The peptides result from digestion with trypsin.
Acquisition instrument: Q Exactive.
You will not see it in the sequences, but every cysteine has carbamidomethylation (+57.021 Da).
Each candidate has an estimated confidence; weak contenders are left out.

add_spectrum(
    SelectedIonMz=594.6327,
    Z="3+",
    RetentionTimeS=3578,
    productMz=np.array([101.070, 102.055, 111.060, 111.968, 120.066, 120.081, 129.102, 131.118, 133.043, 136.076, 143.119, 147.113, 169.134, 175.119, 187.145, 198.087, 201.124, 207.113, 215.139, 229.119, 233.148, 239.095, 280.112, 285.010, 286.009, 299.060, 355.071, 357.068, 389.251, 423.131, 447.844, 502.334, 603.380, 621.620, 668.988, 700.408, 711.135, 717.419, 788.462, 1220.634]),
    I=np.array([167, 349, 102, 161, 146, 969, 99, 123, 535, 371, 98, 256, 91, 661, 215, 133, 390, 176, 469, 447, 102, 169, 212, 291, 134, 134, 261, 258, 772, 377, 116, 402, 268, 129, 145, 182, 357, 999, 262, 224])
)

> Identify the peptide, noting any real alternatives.
IDICFDETANTLTIR
How sure: 99%

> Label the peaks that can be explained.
{"175.119": "y1", "389.251": "y3", "502.334": "y4", "603.380": "y5", "717.419": "y6", "788.462": "y7", "229.119": "b2", "700.408": "y6-NH3", "201.124": "a2", "187.145": "internal TL-CO", "215.139": "internal TL", "423.131": "internal CFD", "102.055": "imm(E)", "120.081": "imm(F)", "133.043": "imm(C(cam))"}

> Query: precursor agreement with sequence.
The m/z calculates to 594.6295, so the error is +5.4 ppm.

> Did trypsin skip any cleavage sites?
No site was missed.

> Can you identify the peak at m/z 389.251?
m/z: 389.251 | Ion: y3 | Description: the last 3 residues (TIR), charge 1+